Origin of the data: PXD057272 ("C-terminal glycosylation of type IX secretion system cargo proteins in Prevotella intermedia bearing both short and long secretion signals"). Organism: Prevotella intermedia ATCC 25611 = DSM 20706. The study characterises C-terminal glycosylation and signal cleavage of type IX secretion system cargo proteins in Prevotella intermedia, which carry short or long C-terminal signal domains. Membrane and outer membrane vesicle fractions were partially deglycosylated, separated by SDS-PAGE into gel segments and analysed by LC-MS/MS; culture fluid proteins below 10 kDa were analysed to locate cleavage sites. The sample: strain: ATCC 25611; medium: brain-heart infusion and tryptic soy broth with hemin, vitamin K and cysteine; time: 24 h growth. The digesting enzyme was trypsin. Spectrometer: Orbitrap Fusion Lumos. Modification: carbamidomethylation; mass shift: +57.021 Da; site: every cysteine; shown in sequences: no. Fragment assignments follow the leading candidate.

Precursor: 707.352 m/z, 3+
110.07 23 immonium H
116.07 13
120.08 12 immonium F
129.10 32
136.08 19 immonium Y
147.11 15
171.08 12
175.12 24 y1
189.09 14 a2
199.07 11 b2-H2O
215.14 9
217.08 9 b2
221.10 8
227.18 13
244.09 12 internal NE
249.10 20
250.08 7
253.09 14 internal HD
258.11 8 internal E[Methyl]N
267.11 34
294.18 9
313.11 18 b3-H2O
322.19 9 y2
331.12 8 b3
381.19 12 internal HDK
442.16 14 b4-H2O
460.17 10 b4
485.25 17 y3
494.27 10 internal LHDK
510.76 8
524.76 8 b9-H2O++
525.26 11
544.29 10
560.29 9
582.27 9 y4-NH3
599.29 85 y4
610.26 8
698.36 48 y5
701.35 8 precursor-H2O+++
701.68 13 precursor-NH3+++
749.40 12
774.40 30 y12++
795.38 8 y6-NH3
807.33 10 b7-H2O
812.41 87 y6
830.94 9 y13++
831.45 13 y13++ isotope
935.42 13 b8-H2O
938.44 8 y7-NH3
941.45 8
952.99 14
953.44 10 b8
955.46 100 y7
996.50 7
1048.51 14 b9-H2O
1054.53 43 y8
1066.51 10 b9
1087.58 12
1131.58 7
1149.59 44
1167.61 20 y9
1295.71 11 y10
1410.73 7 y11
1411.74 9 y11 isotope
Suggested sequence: ESNELHDKLVE[Methyl]NVNYFR
Probability: 0.90
Modified residues: methylation on E11
Molecular formula: C93H142N26O31
Bonds covered: 15 of 16
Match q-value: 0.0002
Species: Prevotella intermedia
Order taken from the database: E1-S2